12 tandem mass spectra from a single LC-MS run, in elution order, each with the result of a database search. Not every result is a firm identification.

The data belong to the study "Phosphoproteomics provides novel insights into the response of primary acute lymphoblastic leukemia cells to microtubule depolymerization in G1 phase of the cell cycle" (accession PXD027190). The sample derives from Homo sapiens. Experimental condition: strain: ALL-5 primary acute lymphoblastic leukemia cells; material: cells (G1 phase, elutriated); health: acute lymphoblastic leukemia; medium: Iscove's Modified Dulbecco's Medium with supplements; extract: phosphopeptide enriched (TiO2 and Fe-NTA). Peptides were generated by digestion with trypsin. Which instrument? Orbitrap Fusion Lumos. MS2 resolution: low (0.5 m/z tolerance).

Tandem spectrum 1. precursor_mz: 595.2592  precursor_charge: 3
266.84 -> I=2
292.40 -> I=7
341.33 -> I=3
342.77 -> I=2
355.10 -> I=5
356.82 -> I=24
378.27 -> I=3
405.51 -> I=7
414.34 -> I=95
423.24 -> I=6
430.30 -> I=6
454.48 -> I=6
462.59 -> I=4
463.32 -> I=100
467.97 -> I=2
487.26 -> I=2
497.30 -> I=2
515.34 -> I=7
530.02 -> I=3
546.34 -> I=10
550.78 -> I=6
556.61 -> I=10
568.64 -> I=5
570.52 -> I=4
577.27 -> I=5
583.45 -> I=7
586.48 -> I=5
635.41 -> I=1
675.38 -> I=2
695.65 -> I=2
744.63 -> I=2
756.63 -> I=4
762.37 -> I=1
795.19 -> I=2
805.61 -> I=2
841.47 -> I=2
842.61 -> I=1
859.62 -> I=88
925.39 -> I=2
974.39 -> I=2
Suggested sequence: [+229.1629]-RQS[+79.9663]EDPSC[+57.0215]PNER, very strong
Chemical formula: C64[13C]4H112N22[15N]O29PS
Monoisotopic mass: 1782.7559 Da
Explained intensity: 60%
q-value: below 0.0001
Residues whose order the peaks leave open: R1-S3, P9-E11
Fragment assignments:
b3-H3PO4^2: 292.40
b3^2: 341.33
b4-H3PO4^2: 356.82
b5-H3PO4^2: 414.34
y7^2: 430.30
y4: 515.34
b7-H2O^2: 546.34
b3-H3PO4: 583.45
b8-H3PO4^2: 586.48
y5: 675.38
b11-H3PO4^2: 756.63
y6: 762.37
b11^2: 805.61
y7-H2O: 841.47
y7-H2O 13C: 842.61
y7: 859.62
b5: 925.39
y8: 974.39

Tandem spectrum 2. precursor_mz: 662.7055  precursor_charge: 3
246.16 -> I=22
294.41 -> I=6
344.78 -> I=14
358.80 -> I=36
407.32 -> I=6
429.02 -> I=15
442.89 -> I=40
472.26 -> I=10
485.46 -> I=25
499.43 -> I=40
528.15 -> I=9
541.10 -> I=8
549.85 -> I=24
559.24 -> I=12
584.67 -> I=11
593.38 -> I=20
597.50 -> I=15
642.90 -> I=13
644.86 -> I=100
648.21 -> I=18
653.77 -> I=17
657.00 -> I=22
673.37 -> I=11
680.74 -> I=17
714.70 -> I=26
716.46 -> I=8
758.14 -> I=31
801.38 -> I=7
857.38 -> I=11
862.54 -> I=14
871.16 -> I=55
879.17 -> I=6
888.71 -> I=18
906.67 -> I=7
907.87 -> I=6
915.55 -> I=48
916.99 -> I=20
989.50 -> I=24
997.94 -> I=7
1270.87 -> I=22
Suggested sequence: [+229.1629]-K[+229.1629]EPAITSQNSPEAR, very strong
Chemical formula: C79[13C]8H146N22[15N]2O28
Monoisotopic mass: 1985.0947 Da
Explained intensity: 57%
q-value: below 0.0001
Residues whose order the peaks leave open: P11-E12
Fragment assignments:
y2: 246.16
b1^2: 294.41
b2^2: 358.80
b3^2: 407.32
b4^2: 442.89
y4: 472.26
b5^2: 499.43
b6^2: 549.85
y5: 559.24
b7-H2O^2: 584.67
b7^2: 593.38
precursor-H2O^3: 657.00
y6: 673.37
b9^2: 714.70
b2: 716.46
b10^2: 758.14
y7: 801.38
b12^2: 871.16
y8: 888.71
b13^2: 906.67
y9: 989.50
b5: 997.94
y12: 1270.87

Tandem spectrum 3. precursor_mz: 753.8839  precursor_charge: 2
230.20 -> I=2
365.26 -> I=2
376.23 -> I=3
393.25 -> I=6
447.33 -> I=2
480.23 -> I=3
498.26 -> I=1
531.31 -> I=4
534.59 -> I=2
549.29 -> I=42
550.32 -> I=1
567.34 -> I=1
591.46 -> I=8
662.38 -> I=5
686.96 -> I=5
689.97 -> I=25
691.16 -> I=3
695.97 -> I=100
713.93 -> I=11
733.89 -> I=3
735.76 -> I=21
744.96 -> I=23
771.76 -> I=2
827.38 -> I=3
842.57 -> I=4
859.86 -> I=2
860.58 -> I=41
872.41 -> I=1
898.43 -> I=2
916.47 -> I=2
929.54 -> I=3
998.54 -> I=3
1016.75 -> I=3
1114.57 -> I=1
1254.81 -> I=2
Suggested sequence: [+229.1629]-YSS[+79.9663]PTAGSAK[+229.1629], strong; else [+229.1629]-YSSPT[+79.9663]AGSAK[+229.1629], very weak
Same sequence; the site is what is uncertain.
Chemical formula: C57[13C]8H106N13[15N]2O23P
Monoisotopic mass: 1505.7533 Da
Explained intensity: 45%
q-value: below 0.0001
Residues whose order the peaks leave open: P4-T5
Fragment assignments (first sequence):
a1: 365.26
y1: 376.23
b1: 393.25
y2: 447.33
b2: 480.23
y3: 534.59
b3-H3PO4: 549.29
b3-H3PO4 13C: 550.32
y4: 591.46
y5: 662.38
precursor-H2O^2: 744.96
b5-H2O: 827.38
y7-H2O: 842.57
y7: 860.58
b6-H2O: 898.43
b6: 916.47
y8-H3PO4: 929.54
y9-H3PO4: 1016.75

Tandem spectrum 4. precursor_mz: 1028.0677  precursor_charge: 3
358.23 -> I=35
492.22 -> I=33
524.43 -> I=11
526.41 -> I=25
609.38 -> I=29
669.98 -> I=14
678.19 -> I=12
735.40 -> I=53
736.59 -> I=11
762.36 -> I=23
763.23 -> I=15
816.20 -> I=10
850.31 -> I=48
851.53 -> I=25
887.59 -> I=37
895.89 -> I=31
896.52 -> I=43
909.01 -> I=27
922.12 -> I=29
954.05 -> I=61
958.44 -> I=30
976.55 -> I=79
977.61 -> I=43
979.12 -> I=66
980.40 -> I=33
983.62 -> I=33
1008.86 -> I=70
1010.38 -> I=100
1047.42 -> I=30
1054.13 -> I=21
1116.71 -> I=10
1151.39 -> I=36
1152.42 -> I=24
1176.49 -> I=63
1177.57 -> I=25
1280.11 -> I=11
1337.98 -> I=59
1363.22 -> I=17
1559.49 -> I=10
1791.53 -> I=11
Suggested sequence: [+229.1629]-QPAT[+79.9663]PTAAESS[+79.9663]EGEGEEGDDGGETESR, weak; else [+229.1629]-QPAT[+79.9663]PTAAES[+79.9663]SEGEGEEGDDGGETESR, weak
Same sequence; the site is what is uncertain.
Fragment assignments (first sequence):
b1: 358.23
y4: 492.22
b8^2: 524.43
b3: 526.41
b4-H3PO4: 609.38
y6: 678.19
y7: 735.40
y7 13C: 736.59
y15^2: 762.36
y8: 850.31
y18^2: 954.05
b7-H2O: 958.44
b7: 976.55
b7 13C: 977.61
b18-H3PO4^2: 1010.38
b8: 1047.42
y20^2: 1054.13
b19^2: 1116.71
y11: 1151.39
y11 13C: 1152.42
b9: 1176.49
b9 13C: 1177.57
y26^2: 1363.22
b12: 1559.49

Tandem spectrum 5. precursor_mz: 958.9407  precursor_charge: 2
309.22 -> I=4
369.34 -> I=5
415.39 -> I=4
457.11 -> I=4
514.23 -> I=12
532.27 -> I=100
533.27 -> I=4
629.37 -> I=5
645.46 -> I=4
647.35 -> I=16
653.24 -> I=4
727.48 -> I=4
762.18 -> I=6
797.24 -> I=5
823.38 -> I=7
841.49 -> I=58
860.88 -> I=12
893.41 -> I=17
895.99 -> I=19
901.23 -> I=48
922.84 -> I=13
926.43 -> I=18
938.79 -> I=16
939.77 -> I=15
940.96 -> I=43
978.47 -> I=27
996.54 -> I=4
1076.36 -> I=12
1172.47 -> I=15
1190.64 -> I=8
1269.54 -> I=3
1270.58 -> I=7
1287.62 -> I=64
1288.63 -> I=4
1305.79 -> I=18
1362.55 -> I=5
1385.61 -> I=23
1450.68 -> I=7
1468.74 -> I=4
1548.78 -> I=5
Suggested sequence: [+229.1629]-ARPATDS[+79.9663]FDDYPPR, very strong
Chemical formula: C78[13C]4H123N21[15N]O29P
Monoisotopic mass: 1915.8668 Da
Explained intensity: 57%
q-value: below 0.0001
Residues whose order the peaks leave open: A1-D6, S7-D9, P12-R14
Fragment assignments:
y3: 369.34
y4-H2O: 514.23
y4: 532.27
y4 13C: 533.27
y5-H2O: 629.37
y5: 647.35
b6: 841.49
y8-H3PO4: 978.47
y8: 1076.36
b9-H3PO4: 1172.47
b9: 1270.58
b10-H3PO4: 1287.62
b10-H3PO4 13C: 1288.63
y12-H3PO4: 1362.55
b10: 1385.61
b11-H3PO4: 1450.68
b11: 1548.78

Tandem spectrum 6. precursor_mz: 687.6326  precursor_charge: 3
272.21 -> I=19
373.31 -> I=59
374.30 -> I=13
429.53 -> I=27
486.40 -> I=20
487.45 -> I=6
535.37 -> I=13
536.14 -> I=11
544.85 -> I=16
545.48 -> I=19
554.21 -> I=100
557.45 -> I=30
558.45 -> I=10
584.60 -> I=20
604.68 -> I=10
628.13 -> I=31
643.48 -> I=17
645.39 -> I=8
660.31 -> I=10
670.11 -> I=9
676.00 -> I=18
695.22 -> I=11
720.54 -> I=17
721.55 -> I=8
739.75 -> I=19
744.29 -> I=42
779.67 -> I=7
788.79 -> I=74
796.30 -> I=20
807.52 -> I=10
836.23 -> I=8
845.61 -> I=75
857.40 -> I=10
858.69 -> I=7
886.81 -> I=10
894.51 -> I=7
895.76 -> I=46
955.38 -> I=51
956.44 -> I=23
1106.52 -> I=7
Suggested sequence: [+229.1629]-GC[+57.0215]ES[+79.9663]PDPDSSYALTPR, very strong
Chemical formula: C80[13C]4H131N21[15N]O34PS
Monoisotopic mass: 2059.8761 Da
Explained intensity: 67%
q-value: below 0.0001
Residues whose order the peaks leave open: G1-S4, P5-D6, P7-D8, P15-R16
Fragment assignments:
y2: 272.21
y3: 373.31
y3 13C: 374.30
y4: 486.40
y4 13C: 487.45
b8-H3PO4^2: 535.37
y10-H2O^2: 544.85
y10^2: 554.21
y5: 557.45
y5 13C: 558.45
b8^2: 584.60
b9^2: 628.13
b4-H3PO4: 645.39
y12^2: 660.31
y6: 720.54
y6 13C: 721.55
b12-H2O^2: 779.67
b12^2: 788.79
y7: 807.52
b6-H3PO4: 857.40
y8: 894.51
b14^2: 895.76
b6: 955.38
b6 13C: 956.44
y10: 1106.52

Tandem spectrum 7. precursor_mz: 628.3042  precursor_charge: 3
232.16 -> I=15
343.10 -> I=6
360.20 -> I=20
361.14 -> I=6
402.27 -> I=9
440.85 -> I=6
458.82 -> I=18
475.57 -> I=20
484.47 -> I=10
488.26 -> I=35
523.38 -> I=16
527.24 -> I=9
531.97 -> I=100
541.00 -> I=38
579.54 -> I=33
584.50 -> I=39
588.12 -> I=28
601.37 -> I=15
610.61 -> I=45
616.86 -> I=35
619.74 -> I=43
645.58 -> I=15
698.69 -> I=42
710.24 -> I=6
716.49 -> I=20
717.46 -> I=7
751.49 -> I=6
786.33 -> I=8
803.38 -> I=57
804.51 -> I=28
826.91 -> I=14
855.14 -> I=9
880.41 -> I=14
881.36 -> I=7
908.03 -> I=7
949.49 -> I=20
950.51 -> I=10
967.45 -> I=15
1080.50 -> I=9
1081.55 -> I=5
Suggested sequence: [+229.1629]-ENDYESISDLQQGR, very strong
Chemical formula: C75[13C]4H124N21[15N]O31
Monoisotopic mass: 1881.8907 Da
Explained intensity: 67%
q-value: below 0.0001
Residues whose order the peaks leave open: E1-Y4
Fragment assignments:
y2: 232.16
y3-NH3: 343.10
y3: 360.20
y3 13C: 361.14
y7^2: 402.27
b5^2: 440.85
y8^2: 458.82
b6^2: 484.47
y4: 488.26
b7-H2O^2: 531.97
b7^2: 541.00
b8^2: 584.50
y5: 601.37
b10^2: 698.69
y6: 716.49
y6 13C: 717.46
b4: 751.49
y7: 803.38
y7 13C: 804.51
b13^2: 855.14
b5: 880.41
b5 13C: 881.36
b6-H2O: 949.49
b6-H2O 13C: 950.51
b6: 967.45
b7: 1080.50
b7 13C: 1081.55

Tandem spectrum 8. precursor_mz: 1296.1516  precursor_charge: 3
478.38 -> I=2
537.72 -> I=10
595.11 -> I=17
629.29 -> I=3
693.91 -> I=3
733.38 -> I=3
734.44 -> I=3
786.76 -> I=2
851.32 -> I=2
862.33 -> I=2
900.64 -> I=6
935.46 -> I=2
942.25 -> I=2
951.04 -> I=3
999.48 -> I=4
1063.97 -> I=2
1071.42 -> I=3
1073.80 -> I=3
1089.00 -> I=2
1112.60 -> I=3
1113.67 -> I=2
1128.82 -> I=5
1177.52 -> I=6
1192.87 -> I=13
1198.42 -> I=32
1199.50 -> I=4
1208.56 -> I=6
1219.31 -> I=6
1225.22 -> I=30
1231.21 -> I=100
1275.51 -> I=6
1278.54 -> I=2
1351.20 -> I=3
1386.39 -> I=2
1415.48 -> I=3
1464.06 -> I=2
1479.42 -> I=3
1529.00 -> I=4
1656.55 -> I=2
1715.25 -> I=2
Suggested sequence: no confident match

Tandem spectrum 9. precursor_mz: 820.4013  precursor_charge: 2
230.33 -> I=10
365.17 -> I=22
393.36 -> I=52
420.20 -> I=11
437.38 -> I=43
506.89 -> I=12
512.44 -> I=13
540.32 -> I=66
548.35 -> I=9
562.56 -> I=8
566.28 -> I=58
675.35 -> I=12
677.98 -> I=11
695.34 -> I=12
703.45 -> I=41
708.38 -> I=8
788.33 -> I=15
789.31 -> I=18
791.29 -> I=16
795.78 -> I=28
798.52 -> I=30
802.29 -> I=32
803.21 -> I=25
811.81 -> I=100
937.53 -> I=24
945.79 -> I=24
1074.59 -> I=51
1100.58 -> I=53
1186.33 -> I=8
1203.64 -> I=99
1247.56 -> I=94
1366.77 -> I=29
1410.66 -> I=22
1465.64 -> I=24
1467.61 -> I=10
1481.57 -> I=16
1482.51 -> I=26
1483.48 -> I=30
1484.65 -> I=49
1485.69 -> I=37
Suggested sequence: unassigned

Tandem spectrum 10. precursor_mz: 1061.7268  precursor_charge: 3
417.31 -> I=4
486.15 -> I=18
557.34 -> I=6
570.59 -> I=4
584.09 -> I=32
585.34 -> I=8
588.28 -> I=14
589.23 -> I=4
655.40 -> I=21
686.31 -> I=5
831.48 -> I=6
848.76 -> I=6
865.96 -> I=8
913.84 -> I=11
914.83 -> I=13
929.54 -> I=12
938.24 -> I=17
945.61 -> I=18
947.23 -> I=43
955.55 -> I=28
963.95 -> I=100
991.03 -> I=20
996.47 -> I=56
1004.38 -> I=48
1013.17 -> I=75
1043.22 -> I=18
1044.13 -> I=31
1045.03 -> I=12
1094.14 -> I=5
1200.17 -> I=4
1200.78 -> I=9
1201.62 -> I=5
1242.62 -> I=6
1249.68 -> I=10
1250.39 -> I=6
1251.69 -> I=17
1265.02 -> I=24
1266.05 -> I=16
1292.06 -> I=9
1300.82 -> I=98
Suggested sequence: no confident match

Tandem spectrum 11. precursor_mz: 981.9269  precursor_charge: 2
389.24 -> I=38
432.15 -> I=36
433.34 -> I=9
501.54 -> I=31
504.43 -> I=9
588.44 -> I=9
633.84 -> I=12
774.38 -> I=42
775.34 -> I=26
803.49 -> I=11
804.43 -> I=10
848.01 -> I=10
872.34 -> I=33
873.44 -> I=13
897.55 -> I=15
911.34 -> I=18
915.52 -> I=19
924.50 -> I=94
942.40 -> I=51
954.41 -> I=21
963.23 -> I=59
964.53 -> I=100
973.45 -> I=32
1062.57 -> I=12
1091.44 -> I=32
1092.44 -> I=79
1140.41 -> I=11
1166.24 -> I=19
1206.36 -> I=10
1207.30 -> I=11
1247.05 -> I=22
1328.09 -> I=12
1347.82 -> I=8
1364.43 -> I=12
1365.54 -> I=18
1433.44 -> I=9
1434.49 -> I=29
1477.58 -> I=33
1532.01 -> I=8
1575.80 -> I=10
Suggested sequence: [+229.1629]-SDS[+79.9663]SADC[+57.0215]QWLDTLR, moderate; else [+229.1629]-SDSS[+79.9663]ADC[+57.0215]QWLDTLR, very weak; else [+229.1629]-S[+79.9663]DSSADC[+57.0215]QWLDTLR, very weak
Same sequence; the site is what is uncertain.
Fragment assignments (first sequence):
y3: 389.24
b2: 432.15
b2 13C: 433.34
b6-H3PO4: 774.38
b6-H3PO4 13C: 775.34
y6: 803.49
b6: 872.34
b6 13C: 873.44
y8: 1091.44
y9: 1206.36
y11: 1364.43
y12-H3PO4: 1433.44

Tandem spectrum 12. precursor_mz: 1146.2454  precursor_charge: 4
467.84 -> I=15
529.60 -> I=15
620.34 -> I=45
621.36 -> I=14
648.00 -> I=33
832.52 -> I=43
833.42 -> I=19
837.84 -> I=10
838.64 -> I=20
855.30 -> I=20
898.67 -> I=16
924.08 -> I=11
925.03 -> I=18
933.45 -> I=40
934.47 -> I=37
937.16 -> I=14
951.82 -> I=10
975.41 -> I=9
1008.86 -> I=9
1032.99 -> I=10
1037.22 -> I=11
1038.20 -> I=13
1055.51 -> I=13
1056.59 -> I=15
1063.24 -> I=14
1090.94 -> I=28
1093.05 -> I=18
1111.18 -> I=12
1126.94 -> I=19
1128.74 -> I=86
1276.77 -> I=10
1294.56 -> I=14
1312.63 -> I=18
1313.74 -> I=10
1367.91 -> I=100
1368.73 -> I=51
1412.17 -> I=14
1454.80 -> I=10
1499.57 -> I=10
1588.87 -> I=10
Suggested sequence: [+229.1629]-NC[+57.0215]HC[+57.0215]ENGWAPPNC[+57.0215]ETK[+229.1629]GYGGSVDS[+79.9663]GPTYNEMNTALR, very weak; else [+229.1629]-S[+79.9663]NSSGLSIGTVFQSSSPGGGGGGGGGEEEDSQQESETPDPSGGFR, very weak; else [+229.1629]-NC[+57.0215]HC[+57.0215]ENGWAPPNC[+57.0215]ETK[+229.1629]GYGGS[+79.9663]VDSGPTYNEMNTALR, very weak; else [+229.1629]-NC[+57.0215]HC[+57.0215]ENGWAPPNC[+57.0215]ETK[+229.1629]GYGGSVDSGPTYNEMNT[+79.9663]ALR, very weak
Fragment assignments (first sequence):
y18^2: 975.41
y19^2: 1056.59
y29-H3PO4^3: 1128.74